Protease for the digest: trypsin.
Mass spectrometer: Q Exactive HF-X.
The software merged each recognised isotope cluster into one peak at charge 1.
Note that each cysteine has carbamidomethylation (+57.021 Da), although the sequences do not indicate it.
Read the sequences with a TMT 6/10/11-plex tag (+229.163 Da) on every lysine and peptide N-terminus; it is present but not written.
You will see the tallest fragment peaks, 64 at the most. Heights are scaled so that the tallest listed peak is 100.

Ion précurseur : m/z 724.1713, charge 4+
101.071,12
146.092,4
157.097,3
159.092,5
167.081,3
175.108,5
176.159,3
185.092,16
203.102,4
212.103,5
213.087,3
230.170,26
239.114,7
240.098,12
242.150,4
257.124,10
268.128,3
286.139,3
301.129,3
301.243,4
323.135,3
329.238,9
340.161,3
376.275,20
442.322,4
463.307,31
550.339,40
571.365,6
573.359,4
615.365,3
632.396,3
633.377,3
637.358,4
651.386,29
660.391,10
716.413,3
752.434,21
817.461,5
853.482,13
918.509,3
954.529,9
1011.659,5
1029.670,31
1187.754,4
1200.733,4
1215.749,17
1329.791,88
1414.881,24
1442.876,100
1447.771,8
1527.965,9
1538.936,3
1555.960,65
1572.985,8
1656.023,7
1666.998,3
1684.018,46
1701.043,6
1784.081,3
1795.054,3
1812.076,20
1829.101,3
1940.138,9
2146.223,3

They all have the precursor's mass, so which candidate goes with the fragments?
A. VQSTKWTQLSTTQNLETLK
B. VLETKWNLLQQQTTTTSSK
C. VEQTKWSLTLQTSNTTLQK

B.

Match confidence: almost certain
Fragment assignments:
- y1, 376.275
- y2, 463.307
- y3, 550.339
- y4, 651.386
- y5, 752.434
- y6, 853.482
- y7, 954.529
- b1, 329.238
- b2, 442.322
- b3, 571.365
- b5, 1029.670
- b6, 1215.749
- b7, 1329.791
- b8, 1442.876
- b9, 1555.960
- b10, 1684.018
- b11, 1812.076
- b12, 1940.138
- y4-18, 633.377
- b5-18, 1011.659
- b9-17, 1538.936
- b10-17, 1666.998
- b11-17, 1795.054
- a1, 301.243
- a6, 1187.754
- a8, 1414.881
- a9, 1527.965
- a10, 1656.023
- a11, 1784.081
- int(TT-28), 175.108
- int(TT-18), 185.092
- int(TT), 203.102
- int(LQ), 242.150
- int(QQ), 257.124
- int(WN), 301.129
- Q immonium, 101.071
- W immonium, 159.092
- tag ion, 230.170